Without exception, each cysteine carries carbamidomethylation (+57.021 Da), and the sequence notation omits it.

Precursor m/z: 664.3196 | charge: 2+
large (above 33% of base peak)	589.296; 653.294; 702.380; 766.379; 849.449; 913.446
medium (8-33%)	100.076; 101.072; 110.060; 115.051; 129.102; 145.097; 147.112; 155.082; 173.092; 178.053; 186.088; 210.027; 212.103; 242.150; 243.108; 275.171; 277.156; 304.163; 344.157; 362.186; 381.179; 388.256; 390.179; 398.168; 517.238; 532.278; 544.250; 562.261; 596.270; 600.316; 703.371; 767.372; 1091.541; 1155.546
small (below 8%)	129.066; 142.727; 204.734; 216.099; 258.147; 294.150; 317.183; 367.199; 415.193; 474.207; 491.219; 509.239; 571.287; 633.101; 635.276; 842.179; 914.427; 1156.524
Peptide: ATGGQFIGSQSM[Oxidation]K
Certainty: 0.99
Modifications: oxidation on M12; Molecular formula: C55H90N16O20S; Precursor mass error: +0.6 ppm; Bond coverage: 9 of 12; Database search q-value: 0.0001; Residues whose order the peaks leave open: A1-T2, G3-Q5
Peak assignments: 101.072 [Imm-Q], 115.051 [internal GG], 129.102 [y1-H2O], 145.097 [a2], 147.112 [y1], 155.082 [b2-H2O], 173.092 [b2], 186.088 [internal GQ], 212.103 [b3-H2O], 216.099 [internal SQ], 243.108 [internal GGQ], 258.147 [internal IGS], 294.150 [y2], 317.183 [y3-CH4SO], 344.157 [internal TGGQ], 381.179 [y3], 390.179 [internal GGQF], 398.168 [b5-NH3], 415.193 [b5], 509.239 [y4], 544.250 [b6-H2O], 562.261 [b6], 589.296 [y6-CH4SO], 596.270 [y5], 635.276 [y6-H2O], 653.294 [y6], 702.380 [y7-CH4SO], 766.379 [y7], 849.449 [y8-CH4SO], 913.446 [y8], 1091.541 [y11-CH4SO], 1155.546 [y11]

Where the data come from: Protease for the digest: trypsin. Which instrument and fragmentation? Q Exactive and HCD.